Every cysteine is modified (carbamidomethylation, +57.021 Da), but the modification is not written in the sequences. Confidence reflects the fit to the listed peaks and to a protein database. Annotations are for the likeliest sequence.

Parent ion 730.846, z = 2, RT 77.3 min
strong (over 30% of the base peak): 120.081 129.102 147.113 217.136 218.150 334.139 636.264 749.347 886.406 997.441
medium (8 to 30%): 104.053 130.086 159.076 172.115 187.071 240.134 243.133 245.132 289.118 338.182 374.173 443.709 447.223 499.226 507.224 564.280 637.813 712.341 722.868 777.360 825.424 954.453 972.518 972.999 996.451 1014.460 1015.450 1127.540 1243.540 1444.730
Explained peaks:
m/z 147.113: y1 +K
m/z 218.150: y2 +A
m/z 507.224: y4 +CE
m/z 636.264: y5 +E
m/z 749.347: y6 +I
m/z 886.406: y7 +H
m/z 443.709: y7++
m/z 1014.460: y8 +Q
m/z 1127.540: y9 +L
m/z 564.280: y9++
m/z 637.813: y10++ +F
m/z 187.071: b2 +DA
m/z 334.139: b3 +F
m/z 447.223: b4 +L
m/z 712.341: b6 +QH
m/z 825.424: b7 +I
m/z 1243.540: b10 +ECE
m/z 129.102: y1-H2O
m/z 130.086: y1-NH3
m/z 996.451: y8-H2O
m/z 997.441: y8-NH3
m/z 499.226: y8-NH3++
m/z 159.076: a2
m/z 243.133: IE internal
m/z 120.081: immonium F
First choice: DAFLQHIECEAK, 99%
Formula: C63H97N17O21S; Calculated mass: 1459.6766 Da; Matched intensity: 72%; Bond coverage: 9 of 11; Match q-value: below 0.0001; Taxon: Bacillus atrophaeus

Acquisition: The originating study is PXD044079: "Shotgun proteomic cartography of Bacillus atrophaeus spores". Sample: Bacillus atrophaeus ATCC 9372. Enzyme used for proteolysis: trypsin. The peptides were measured on Q Exactive HF.